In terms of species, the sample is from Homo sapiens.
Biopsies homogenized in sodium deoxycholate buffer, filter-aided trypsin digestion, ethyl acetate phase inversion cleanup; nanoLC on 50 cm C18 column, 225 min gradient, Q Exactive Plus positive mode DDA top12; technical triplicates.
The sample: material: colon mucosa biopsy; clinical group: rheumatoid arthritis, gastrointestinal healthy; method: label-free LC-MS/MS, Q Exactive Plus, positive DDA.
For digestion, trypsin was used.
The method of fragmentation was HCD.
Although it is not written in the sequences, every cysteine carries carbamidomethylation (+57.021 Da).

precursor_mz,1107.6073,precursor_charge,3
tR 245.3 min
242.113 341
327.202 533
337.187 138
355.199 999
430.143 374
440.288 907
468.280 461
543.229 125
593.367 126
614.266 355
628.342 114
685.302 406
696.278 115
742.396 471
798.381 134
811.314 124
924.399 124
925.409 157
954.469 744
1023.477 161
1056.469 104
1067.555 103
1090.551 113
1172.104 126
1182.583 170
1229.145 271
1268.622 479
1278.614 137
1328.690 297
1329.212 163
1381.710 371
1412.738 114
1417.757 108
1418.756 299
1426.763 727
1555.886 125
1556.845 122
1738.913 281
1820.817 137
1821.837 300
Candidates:
  LPSGLPVSLLTLYLDNNKISNIPDEYFKR isolated at M+1, 90%
Modifications: none | Elemental formula: C153H243N37O45 | Theoretical neutral mass: 3318.7864 Da | Cleavages seen: 9 of 28 | Organism: Homo sapiens
Ion assignments: b(4) 355.199 | a(5) 440.288 | y(7) 954.469 | y(24)^2+ 1426.763 | a(4) 327.202 | y(10) 1268.622 | y(5) 742.396 | b(5) 468.280 | y(11) 1381.710 | int. PSG 242.113 | y(22)^2+ 1328.690 | b(4)-H2O 337.187 | y(19)^2+ 1172.104 | y(24)-H2O^2+ 1417.757 | y(8) 1067.555